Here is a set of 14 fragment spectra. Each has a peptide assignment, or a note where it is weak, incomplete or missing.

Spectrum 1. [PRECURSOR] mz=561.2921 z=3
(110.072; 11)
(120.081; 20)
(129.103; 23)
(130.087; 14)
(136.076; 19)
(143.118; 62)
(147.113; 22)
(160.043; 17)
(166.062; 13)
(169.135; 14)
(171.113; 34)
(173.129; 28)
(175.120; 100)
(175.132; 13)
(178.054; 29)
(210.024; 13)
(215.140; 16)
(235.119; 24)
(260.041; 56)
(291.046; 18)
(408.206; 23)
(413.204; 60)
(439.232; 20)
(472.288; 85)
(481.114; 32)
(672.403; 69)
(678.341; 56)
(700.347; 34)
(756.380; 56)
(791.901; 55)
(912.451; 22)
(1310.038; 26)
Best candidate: VALNSREPHMC(+57.02)LVR - 90%
Formula: C70H120N24O20S2; Bond coverage: 6 of 13; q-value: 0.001; From protein: WD repeat-containing protein 43 (WDR43, Q15061); Precursor neutral mass: 1680.854 Da
Identified fragments: 110.07: imm(H), 143.12: a2, 171.11: b2, 175.12: y1, 408.21: y6++, 678.34: y5, 756.38: y12++, 791.90: y13++, 912.45: y7

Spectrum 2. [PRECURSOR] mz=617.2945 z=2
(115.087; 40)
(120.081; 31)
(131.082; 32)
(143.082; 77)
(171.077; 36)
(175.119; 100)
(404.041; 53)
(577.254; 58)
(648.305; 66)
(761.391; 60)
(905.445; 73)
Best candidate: AAADGSLFDNPR - 90%
Formula: C52H80N16O19; Bond coverage: 5 of 11; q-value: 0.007; From protein: ATP-dependent DNA helicase DDX31 (DDX31, Q9H8H2); Precursor neutral mass: 1232.574 Da
Identified fragments: 115.09: a2, 120.08: imm(F), 143.08: b2, 175.12: y1, 648.31: y5, 761.39: y6, 905.45: y8

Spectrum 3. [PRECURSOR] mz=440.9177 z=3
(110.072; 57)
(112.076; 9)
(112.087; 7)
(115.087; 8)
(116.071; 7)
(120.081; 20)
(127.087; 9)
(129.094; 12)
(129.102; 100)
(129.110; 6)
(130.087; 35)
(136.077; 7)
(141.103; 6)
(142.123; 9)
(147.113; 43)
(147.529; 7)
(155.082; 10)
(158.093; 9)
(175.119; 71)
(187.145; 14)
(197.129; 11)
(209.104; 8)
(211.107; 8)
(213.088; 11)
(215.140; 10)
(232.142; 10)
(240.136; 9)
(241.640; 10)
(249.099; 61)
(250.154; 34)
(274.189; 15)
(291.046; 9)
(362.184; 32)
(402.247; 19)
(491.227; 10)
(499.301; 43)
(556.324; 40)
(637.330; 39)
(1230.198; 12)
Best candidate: EHLEKKGPQVR - 99%
Formula: C57H97N19O17; Bond coverage: 6 of 10; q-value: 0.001; From protein: Keratin, type I cytoskeletal 18 (KRT18, P05783); Precursor neutral mass: 1319.731 Da
Identified fragments: 110.07: imm(H), 112.09: imm(R-NH3), 127.09: int. GP-CO, 155.08: int. GP, 158.09: y1-NH3, 175.12: y1, 241.64: y4-NH3++, 249.10: b2-H2O, 250.15: y4++, 274.19: y2, 362.18: b3-H2O, 402.25: y3, 491.23: b4-H2O, 499.30: y4, 556.32: y5, 637.33: b5

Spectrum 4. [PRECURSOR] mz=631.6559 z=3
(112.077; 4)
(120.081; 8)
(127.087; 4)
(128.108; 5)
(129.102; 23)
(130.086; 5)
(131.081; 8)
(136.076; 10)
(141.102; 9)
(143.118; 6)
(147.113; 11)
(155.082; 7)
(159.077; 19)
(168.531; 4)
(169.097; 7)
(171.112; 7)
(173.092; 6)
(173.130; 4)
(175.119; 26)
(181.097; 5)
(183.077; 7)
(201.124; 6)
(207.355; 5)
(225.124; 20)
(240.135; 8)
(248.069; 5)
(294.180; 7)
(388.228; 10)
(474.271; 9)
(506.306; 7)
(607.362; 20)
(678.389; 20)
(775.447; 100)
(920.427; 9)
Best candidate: SC(+57.02)EKEVVSAQPATFLAR - 90%
Formula: C81H133N23O27S; Bond coverage: 6 of 16; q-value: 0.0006; From protein: Progranulin (GRN, P28799); Precursor neutral mass: 1891.946 Da
Identified fragments: 120.08: imm(F), 131.08: int. SA-CO, 141.10: int. PA-CO, 155.08: int. AT-H2O, 159.08: int. SA, 169.10: int. PA, 173.09: int. AT, 175.12: y1, 248.07: b2, 388.23: y7++, 506.31: y4, 607.36: y5, 678.39: y6, 775.45: y7

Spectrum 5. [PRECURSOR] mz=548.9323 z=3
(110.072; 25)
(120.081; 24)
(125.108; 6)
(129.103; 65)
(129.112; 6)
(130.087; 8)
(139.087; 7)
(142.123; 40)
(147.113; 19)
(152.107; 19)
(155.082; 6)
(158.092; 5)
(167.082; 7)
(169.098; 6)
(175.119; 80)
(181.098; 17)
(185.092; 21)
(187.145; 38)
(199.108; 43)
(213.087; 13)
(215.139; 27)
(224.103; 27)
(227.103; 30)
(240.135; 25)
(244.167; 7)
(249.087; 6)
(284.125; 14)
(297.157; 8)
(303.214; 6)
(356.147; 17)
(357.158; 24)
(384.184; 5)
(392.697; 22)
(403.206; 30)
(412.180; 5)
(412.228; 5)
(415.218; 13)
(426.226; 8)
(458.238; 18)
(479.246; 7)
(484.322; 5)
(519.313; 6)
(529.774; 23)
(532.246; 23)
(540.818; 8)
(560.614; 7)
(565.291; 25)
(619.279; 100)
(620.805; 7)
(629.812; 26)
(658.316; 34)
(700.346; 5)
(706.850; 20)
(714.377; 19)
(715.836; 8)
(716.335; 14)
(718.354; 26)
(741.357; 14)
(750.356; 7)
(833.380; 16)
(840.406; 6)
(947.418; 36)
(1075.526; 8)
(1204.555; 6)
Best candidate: LTPEEKNDVSENNR - 99%
Formula: C66H109N21O28; Bond coverage: 10 of 13; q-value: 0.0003; From protein: M-phase phosphoprotein 8 (MPHOSPH8, Q99549); Precursor neutral mass: 1643.775 Da
Identified fragments: 158.09: y1-NH3, 175.12: y1, 187.15: a2, 215.14: b2, 356.15: int. PEE, 403.21: y3, 532.25: y4, 619.28: y5, 700.35: y6-H2O, 715.84: y12++, 718.35: y6, 833.38: y7, 947.42: y8, 1075.53: y9, 1204.56: y10

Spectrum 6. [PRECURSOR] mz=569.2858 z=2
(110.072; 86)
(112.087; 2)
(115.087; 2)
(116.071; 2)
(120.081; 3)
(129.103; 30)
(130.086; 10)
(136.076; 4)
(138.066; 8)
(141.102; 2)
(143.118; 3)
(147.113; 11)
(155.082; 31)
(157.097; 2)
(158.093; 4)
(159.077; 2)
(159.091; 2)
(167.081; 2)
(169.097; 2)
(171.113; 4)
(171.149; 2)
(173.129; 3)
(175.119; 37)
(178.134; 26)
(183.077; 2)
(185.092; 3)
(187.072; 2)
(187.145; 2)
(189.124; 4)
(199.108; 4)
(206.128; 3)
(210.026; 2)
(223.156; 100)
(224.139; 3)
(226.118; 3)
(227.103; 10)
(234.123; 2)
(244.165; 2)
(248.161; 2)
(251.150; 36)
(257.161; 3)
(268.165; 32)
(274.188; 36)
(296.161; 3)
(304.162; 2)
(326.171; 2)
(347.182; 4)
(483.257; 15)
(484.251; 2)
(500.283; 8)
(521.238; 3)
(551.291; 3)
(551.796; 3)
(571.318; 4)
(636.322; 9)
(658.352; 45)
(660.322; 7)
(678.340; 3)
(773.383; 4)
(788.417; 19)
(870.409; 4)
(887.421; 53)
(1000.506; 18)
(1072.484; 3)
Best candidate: HINDSAPEVR - 99%
Formula: C47H76N16O17; Bond coverage: 8 of 9; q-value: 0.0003; From protein: Cytoskeleton-associated protein 5 (CKAP5, Q14008); Precursor neutral mass: 1136.557 Da
Identified fragments: 110.07: imm(H), 112.09: imm(R-NH3), 141.10: int. AP-CO, 158.09: y1-NH3, 159.08: int. SA, 169.10: int. AP, 175.12: y1, 199.11: int. PE-CO, 223.16: a2, 227.10: int. PE, 251.15: b2, 257.16: y2-NH3, 274.19: y2, 326.17: int. PEV, 347.18: b3-H2O, 483.26: y4-NH3, 500.28: y4, 571.32: y5, 658.35: y6, 773.38: y7, 887.42: y8, 1000.51: y9

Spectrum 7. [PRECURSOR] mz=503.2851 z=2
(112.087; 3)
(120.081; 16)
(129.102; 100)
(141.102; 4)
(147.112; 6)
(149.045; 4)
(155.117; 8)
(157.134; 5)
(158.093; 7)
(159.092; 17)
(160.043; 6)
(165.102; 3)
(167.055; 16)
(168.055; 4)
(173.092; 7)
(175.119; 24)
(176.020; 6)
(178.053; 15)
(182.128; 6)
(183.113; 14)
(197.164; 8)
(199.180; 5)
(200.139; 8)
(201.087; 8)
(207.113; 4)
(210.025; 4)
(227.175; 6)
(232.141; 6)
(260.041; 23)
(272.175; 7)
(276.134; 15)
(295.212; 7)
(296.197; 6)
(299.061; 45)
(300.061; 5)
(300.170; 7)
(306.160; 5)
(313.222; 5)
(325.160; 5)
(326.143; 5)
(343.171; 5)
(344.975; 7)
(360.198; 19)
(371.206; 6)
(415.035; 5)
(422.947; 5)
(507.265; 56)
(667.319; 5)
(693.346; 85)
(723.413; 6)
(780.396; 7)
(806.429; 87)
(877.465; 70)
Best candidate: KALWFQGR - 99%
Formula: C48H72N14O10; Bond coverage: 7 of 7; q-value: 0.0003; From protein: Matrin-3 (MATR3, P43243); Precursor neutral mass: 1004.556 Da
Identified fragments: 112.09: imm(R-NH3), 120.08: imm(F), 158.09: y1-NH3, 159.09: imm(W), 175.12: y1, 182.13: b2-H2O, 183.11: b2-NH3, 200.14: b2, 232.14: y2, 272.18: int. LW-CO, 276.13: int. FQ, 295.21: b3-H2O, 296.20: b3-NH3, 300.17: int. LW, 313.22: b3, 343.17: y3-NH3, 360.20: y3, 371.21: int. ALW, 507.27: y4, 693.35: y5, 806.43: y6, 877.47: y7

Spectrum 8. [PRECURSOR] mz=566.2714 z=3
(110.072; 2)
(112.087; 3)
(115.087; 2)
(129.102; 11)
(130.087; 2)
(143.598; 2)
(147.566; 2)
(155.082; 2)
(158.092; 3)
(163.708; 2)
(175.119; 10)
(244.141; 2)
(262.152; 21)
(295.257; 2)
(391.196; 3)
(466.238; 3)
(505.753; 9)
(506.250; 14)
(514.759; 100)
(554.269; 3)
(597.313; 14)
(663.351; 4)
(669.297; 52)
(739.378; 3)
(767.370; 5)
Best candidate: AGPGDRDPPTRGEESR - 90%
Formula: C67H109N25O27; Bond coverage: 6 of 15; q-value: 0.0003; From protein: RNA-binding protein FXR2 (FXR2, P51116); Precursor neutral mass: 1695.792 Da
Identified fragments: 112.09: imm(R-NH3), 155.08: int. GP, 158.09: y1-NH3, 175.12: y1, 244.14: y2-H2O, 262.15: y2, 391.20: y3, 466.24: y8++, 505.75: y9-H2O++, 506.25: y9-NH3++, 514.76: y9++, 554.27: b6, 669.30: b7

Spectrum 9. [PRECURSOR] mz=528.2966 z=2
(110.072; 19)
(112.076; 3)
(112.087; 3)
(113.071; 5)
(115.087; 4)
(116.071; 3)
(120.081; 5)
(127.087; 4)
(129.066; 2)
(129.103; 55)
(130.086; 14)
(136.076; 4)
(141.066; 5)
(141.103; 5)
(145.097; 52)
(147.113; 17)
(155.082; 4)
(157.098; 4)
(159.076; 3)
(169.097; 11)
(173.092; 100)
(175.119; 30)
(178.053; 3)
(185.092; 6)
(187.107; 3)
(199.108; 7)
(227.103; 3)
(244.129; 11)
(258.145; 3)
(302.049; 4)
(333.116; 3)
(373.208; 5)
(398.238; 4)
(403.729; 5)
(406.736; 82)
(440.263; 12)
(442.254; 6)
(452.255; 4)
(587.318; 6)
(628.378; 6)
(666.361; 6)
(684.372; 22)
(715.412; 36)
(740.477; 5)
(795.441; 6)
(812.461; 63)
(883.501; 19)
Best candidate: TAAPSVRPEK - 99%
Formula: C45H78N14O15; Bond coverage: 6 of 9; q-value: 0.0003; From protein: Ribosome biogenesis protein BOP1 (BOP1, Q14137); Precursor neutral mass: 1054.579 Da
Identified fragments: 112.09: imm(R-NH3), 129.10: y1-H2O, 130.09: y1-NH3, 141.10: int. AP-CO, 145.10: a2, 147.11: y1, 155.08: b2-H2O, 157.10: int. PS-CO, 169.10: int. AP, 173.09: b2, 185.09: int. PS, 187.11: int. SV, 199.11: int. PE-CO, 227.10: int. PE, 244.13: b3, 258.15: y2-H2O, 373.21: y3, 406.74: y7++, 440.26: int. PSVR, 442.25: y8++, 628.38: y5, 666.36: b7-NH3, 715.41: y6, 795.44: y7-NH3, 812.46: y7, 883.50: y8

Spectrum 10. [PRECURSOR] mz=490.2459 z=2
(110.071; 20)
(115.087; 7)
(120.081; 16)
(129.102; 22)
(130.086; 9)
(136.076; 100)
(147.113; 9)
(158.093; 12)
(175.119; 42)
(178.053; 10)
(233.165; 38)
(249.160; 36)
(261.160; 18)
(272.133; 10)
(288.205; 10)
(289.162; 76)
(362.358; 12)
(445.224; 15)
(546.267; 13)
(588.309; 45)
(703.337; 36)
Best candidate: none found
Precursor neutral mass: 978.477 Da

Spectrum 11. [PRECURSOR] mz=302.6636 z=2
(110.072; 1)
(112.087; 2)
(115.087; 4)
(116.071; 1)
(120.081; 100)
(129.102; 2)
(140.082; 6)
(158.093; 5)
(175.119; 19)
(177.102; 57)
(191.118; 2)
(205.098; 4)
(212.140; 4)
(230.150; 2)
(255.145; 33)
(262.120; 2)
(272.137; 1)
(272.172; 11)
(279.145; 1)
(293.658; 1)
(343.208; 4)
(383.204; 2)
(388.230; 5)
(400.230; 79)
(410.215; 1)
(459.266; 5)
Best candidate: not identified
Precursor neutral mass: 603.313 Da

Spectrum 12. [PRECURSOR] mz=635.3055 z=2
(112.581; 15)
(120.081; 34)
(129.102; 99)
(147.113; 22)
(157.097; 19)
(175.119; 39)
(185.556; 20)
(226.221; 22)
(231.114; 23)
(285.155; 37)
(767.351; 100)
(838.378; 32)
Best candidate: GVQFAPFSTC(+57.02)R - 90%
Formula: C56H84N16O16S; Bond coverage: 5 of 10; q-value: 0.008; From protein: Alkyldihydroxyacetonephosphate synthase, peroxisomal (AGPS, O00116); Precursor neutral mass: 1268.596 Da
Identified fragments: 120.08: imm(F), 129.10: a2, 157.10: b2, 175.12: y1, 285.16: b3, 767.35: y6, 838.38: y7

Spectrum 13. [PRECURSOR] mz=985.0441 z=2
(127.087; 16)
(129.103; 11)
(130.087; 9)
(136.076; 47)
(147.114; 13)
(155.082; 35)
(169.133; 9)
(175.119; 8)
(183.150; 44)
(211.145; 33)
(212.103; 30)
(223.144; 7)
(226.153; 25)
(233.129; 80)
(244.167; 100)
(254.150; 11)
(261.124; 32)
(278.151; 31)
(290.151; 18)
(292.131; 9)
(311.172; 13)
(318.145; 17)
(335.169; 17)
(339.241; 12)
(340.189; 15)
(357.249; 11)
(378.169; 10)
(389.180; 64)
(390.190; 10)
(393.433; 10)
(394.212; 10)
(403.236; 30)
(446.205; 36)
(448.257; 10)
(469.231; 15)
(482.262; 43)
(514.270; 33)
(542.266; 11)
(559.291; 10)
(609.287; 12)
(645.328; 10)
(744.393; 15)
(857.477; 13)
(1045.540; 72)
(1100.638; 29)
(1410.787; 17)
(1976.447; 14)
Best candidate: IGPYQPNVPVGIDYVIPK - 90%
Formula: C94H145N21O25; Bond coverage: 5 of 17; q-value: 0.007; From protein: Matrin-3 (MATR3, P43243); Precursor neutral mass: 1968.074 Da
Identified fragments: 129.10: y1-H2O, 130.09: y1-NH3, 136.08: imm(Y), 147.11: y1, 226.15: y2-H2O, 244.17: y2, 254.15: int. PVG, 311.17: int. PNV, 318.15: int. GPY, 339.24: y3-H2O, 357.25: y3, 378.17: int. DYV, 446.21: int. GPYQ, 482.26: int. PVGID, 542.27: b5-NH3, 559.29: b5, 645.33: int. PVGIDY, 1100.64: y10, 1410.79: y13

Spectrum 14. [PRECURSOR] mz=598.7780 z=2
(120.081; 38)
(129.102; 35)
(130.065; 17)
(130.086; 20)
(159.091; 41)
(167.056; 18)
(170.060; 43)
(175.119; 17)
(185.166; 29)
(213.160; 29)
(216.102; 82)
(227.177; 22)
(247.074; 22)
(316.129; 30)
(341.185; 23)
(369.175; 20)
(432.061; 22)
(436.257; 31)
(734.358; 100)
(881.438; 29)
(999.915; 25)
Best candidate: WEFPNFNSR - 80%; something unlisted - 20%
Precursor neutral mass: 1195.541 Da
Identified fragments: 120.08: imm(F), 159.09: imm(W), 175.12: y1, 316.13: b2, 734.36: y6, 881.44: y7

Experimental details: Sampled organism(s): Homo sapiens. The digest was prepared with trypsin. How were the spectra acquired? On Q Exactive, using HCD.